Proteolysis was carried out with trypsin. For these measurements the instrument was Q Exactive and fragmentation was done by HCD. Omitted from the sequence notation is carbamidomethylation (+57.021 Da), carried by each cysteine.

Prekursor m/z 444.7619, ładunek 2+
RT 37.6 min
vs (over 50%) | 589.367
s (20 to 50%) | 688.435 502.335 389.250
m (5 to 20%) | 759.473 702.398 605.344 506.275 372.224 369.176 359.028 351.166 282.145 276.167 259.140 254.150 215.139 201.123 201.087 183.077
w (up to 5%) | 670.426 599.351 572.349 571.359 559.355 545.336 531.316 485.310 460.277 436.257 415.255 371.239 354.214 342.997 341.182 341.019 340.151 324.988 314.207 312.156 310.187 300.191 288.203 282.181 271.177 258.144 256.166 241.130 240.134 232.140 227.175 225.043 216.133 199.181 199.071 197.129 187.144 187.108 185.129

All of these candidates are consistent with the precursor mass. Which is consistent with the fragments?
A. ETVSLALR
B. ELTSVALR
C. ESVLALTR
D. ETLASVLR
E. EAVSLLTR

Result: E, EAVSLLTR. Compare the matched b and y ions: 3 for A, 3 for B, 3 for C, 3 for D and 7 for E.

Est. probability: 0.99
Ion assignments: b2-H2O at 183.077 | internal-VS at 187.108 | internal-LT-CO at 187.144 | internal-LT-H2O at 197.129 | internal-LL-CO at 199.181 | b2 at 201.087 | internal-SL at 201.123 | internal-LT at 215.139 | internal-LL at 227.175 | internal-AVS-H2O at 240.134 | internal-AVS at 258.144 | y2-NH3 at 259.140 | y2 at 276.167 | b3-H2O at 282.145 | internal-VSL-H2O at 282.181 | internal-VSL at 300.191 | internal-SLL at 314.207 | b4-H2O at 369.176 | y3-H2O at 371.239 | y3-NH3 at 372.224 | y3 at 389.250 | internal-SLLT at 415.255 | y4-NH3 at 485.310 | y4 at 502.335 | y5-H2O at 571.359 | y5 at 589.367 | y6-H2O at 670.426 | y6 at 688.435 | y7 at 759.473